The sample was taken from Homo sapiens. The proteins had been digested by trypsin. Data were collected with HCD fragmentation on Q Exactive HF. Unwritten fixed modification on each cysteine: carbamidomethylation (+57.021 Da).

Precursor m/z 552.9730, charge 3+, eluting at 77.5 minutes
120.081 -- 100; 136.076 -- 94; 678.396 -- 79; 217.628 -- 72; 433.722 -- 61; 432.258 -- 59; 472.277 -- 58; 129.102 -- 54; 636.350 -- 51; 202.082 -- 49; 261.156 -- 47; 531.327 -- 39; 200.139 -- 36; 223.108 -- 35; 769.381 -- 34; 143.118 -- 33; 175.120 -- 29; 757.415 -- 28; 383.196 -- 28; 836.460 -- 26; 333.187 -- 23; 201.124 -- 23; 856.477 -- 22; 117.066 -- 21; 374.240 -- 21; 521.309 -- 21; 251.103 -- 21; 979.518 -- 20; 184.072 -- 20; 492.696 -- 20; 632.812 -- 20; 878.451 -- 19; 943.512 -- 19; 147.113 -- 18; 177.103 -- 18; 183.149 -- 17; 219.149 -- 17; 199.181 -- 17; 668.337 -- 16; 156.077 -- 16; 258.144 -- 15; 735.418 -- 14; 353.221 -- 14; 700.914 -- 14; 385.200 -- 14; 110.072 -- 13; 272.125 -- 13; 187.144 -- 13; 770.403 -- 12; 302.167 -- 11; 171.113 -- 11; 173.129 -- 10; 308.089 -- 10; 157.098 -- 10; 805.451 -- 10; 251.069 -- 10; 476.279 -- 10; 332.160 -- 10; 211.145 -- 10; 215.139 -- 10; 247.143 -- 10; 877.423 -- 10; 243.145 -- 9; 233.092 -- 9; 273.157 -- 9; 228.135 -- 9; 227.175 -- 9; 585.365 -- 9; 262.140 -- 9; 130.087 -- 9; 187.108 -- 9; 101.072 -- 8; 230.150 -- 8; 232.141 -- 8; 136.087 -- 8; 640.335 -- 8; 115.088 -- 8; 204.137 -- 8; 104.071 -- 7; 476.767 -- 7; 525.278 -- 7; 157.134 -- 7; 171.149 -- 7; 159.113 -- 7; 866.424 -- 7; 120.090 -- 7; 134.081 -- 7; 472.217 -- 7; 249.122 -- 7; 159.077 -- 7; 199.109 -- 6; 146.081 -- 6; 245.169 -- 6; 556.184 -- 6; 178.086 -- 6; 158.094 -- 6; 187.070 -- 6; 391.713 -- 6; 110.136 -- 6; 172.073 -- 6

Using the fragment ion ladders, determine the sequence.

In neutral form, the 3+ precursor at m/z 552.9730 has a mass of 1655.897 Da.

y fragments, read from the C-terminus, starting with one water and one proton (19.018):
y1 175.120: +156.102 = R
y2 232.141: +57.021 = G
y3 333.187: +101.046 = T
y4 432.258: +99.071 = V
y5 531.327: +99.069 = V
y6 678.396: +147.069 = F
The last y ion falls 978.51 short of MH+, which corresponds to a gap, not read here

b series, read from the N-terminus, starting from a proton (1.007):
b2 199.109: +198.102 = perhaps P + T (order unknown)
b? 640.335: +441.226 = a gap, not read here
b? 769.381: +129.046 = E
b? 866.424: +97.043 = P
b? 979.518: +113.094 = L/I

What the steps support is [gap 198.102][gap 441.226]EPLFVVTGR; they leave the rest open. L = Leu or Ile.

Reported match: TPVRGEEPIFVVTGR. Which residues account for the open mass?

TP accounts for the 198.102 gap (calc. 198.100).
VRGE accounts for the 441.226 gap (calc. 441.234).
Calculated mass 1655.900 Da; observed 1655.897 Da.

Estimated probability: 0.99
What each peak is: 120.081: imm(F); 158.094: y1-NH3; 171.113: a2; 175.120: y1; 199.109: b2; 232.141: y2; 247.143: b5-H2O++; 258.144: internal VTG; 333.187: y3; 385.200: b7++; 432.258: y4; 433.722: b8++; 472.217: internal RGEE; 531.327: y5; 640.335: b6; 668.337: internal PVRGEE; 678.396: y6; 769.381: b7; 866.424: b8; 979.518: b9